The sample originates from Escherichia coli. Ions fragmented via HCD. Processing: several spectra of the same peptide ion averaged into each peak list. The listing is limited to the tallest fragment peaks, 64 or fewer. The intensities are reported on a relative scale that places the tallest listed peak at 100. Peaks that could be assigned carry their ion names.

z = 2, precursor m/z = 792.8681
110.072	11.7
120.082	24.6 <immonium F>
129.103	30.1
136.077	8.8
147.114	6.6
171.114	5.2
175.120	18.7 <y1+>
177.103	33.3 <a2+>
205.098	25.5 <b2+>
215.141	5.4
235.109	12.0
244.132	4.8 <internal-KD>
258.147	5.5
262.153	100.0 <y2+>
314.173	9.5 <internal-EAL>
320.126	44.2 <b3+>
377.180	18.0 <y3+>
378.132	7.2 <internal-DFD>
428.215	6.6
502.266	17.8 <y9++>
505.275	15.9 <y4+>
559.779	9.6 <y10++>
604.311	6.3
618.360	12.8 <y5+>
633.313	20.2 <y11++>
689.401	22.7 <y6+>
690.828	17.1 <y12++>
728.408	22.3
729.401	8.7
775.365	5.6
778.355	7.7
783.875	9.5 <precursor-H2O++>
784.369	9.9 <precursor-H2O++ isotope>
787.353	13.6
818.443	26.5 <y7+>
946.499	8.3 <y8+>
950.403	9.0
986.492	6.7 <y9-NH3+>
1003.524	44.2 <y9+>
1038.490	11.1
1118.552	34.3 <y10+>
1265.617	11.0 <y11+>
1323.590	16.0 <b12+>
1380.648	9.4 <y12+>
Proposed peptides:
* GFDFDGQEALKDSR	99%
PTMs: none
Theoretical neutral mass: 1583.7216 Da
Share of listed intensity explained: 77%
Bond coverage: 12 of 13
Order not fixed by the main ion series: G1-F2